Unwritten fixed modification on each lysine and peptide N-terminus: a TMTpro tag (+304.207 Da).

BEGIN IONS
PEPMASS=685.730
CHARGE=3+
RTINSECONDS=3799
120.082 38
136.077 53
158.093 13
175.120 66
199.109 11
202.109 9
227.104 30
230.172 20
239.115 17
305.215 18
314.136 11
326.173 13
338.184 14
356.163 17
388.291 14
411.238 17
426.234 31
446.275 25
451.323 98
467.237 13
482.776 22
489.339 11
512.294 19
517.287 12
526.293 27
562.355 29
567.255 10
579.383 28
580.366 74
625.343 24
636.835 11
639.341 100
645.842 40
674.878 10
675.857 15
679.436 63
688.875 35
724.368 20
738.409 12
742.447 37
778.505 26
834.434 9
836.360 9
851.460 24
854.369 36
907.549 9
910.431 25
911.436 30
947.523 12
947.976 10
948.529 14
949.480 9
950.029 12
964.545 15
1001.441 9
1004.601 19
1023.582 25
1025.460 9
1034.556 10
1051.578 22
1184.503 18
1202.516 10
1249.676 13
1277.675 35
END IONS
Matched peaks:
internal PE-CO	199.109
internal PE	227.104
intact tag	305.215
internal SPE	314.136
internal PEV	326.173
b5++	426.234
y1	451.323
b6++	482.776
b7-H2O++	517.287
b7++	526.293
y2-H2O	562.355
y2	580.366
b9++	639.341
y3	679.436
b10++	688.875
b11++	738.409
y4	778.505
b5-NH3	834.434
b5	851.460
y5	907.549
b6-NH3	947.523
b6-NH3 M+1	948.529
b6	964.545
y6	1004.601
a7	1023.582
b7-NH3	1034.556
b7	1051.578
a9	1249.676
b9	1277.675
Assignment: RSSSELSPEVVEK
Conf.: 0.99
Chemical formula: C76[13C]14H153N19[15N]4O30
Explained intensity: 53%
Backbone bonds with an ion: 8 of 12
Protein match: Serine/arginine repetitive matrix protein 2 (Srrm2, Q8BTI8)
Position in protein: 1337-1349
Taxon: Mus musculus
Observed mass: 2054.168 Da
Order taken from the database: R1-E5

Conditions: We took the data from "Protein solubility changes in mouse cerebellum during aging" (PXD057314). The specimen is from Mus musculus. Sample conditions: run type: fraction series; material: cerebellum; fraction: 54. Proteins were subjected to digestion with trypsin. Mass spectrometer: Orbitrap Exploris 480. Fragmentation method: HCD.